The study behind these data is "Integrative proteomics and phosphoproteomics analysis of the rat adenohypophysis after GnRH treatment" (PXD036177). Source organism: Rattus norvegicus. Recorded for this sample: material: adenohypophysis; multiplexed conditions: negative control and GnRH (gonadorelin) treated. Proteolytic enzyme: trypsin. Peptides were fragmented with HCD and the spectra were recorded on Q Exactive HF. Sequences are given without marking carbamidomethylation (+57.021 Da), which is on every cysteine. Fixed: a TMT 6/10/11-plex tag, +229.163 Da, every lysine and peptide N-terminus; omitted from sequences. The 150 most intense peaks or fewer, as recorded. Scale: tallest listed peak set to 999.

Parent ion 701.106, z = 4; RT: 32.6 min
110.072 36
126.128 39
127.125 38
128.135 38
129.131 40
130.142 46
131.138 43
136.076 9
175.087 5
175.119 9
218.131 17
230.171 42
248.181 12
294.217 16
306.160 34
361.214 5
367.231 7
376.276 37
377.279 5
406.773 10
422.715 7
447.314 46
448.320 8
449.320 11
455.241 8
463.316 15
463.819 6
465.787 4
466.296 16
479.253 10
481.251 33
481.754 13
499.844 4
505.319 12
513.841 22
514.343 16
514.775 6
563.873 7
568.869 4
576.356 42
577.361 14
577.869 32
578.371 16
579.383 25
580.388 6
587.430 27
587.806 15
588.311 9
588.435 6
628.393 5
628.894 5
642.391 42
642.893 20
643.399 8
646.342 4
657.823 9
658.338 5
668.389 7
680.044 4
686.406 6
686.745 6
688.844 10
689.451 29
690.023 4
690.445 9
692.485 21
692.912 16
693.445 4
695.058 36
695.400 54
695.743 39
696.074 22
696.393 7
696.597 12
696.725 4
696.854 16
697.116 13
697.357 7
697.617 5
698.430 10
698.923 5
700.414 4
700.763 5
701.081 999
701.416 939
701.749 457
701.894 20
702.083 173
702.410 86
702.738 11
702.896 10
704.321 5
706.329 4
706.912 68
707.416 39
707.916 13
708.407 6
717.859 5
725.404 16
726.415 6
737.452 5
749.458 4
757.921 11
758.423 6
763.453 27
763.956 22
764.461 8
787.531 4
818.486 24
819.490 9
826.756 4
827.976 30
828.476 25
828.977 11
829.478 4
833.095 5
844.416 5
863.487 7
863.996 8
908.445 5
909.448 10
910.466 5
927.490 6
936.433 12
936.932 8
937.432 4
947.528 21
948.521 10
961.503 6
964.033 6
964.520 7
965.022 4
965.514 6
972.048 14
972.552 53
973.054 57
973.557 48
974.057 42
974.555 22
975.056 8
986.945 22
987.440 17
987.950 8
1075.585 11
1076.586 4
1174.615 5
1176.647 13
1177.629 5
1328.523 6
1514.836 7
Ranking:
  HVLIHTGEKPFECDVCDMR (0.99)
Modifications: only the fixed ones; Elemental formula: C115[13C]8H195N31[15N]2O35S3; Calculated mass: 2800.3865 Da; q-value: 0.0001; Protein: Zinc finger protein 740 (Znf740, A0A8I5ZQ97); Location: 69-87; Organism: Rattus norvegicus; Order taken from the database: I4-H5, G7-K9, P10-D17
Peak identities: 110.07 imm H; 126.13 tag reporter; 127.13 tag reporter; 128.14 tag reporter; 129.13 tag reporter; 130.14 tag reporter; 131.14 tag reporter; 175.12 y1; 230.17 intact tag; 306.16 y2; 367.23 b1; 465.79 b6(2+); 466.30 b2; 579.38 b3; 580.39 b3 isotope; 696.60 precursor-18(4+); 696.85 precursor-17(4+); 737.45 b9(2+); 936.43 y13(2+); 936.93 y13(2+) isotope; 937.43 y13(2+) 2nd isotope; 986.95 y14(2+); 987.44 y14(2+) isotope; 987.95 y14(2+) 2nd isotope; 1328.52 y10